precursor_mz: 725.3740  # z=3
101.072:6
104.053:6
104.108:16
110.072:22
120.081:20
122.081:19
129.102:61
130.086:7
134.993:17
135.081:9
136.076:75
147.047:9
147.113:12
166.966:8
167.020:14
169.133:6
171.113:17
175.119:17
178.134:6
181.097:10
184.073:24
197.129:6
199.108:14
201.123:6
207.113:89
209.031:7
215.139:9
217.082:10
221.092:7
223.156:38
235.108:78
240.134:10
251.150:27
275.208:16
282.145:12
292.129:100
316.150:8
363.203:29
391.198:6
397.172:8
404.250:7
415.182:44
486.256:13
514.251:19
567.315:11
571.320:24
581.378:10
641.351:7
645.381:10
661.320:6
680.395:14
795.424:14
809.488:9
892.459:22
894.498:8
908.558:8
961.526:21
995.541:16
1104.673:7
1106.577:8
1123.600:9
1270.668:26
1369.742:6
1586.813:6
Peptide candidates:
1. AYGVPTTDVFQTVDLYEKK 99%
Mods: none
Chemical formula: C100H152N22O32
Calculated mass: 2173.0943 Da
Bond coverage: 14 of 18
Neutral mass: 2173.100 Da
Ions assigned: 101.07 (immonium Q), 120.08 (immonium F), 129.10 (y1-H2O), 130.09 (y1-NH3), 136.08 (immonium Y), 147.11 (y1), 169.13 (int VP-CO), 171.11 (int PT-CO), 181.10 (int PT-H2O), 197.13 (int VP), 199.11 (int PT), 201.12 (int TV), 207.11 (a2), 217.08 (int TD), 221.09 (int YG), 235.11 (b2), 275.21 (y2), 292.13 (b3), 316.15 (int TDV), 363.20 (a4), 391.20 (b4), 404.25 (y3), 415.18 (int PTTD), 514.25 (int PTTDV), 567.32 (y4), 661.32 (int PTTDVF), 680.40 (y5), 795.42 (y6), 892.46 (y15 2+), 894.50 (y7), 995.54 (y8), 1106.58 (y9-NH3), 1123.60 (y9), 1270.67 (y10), 1369.74 (y11)

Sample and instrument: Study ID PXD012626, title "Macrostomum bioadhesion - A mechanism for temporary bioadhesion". The sample analysed here came from Macrostomum lignano. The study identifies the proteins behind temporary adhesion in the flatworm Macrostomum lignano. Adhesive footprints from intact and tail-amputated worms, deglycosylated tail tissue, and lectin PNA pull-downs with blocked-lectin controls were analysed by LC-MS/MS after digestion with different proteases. Sample details: strain: DV1. enzyme=trypsin. The measurements used Q Exactive as the mass spectrometer and HCD for fragmentation.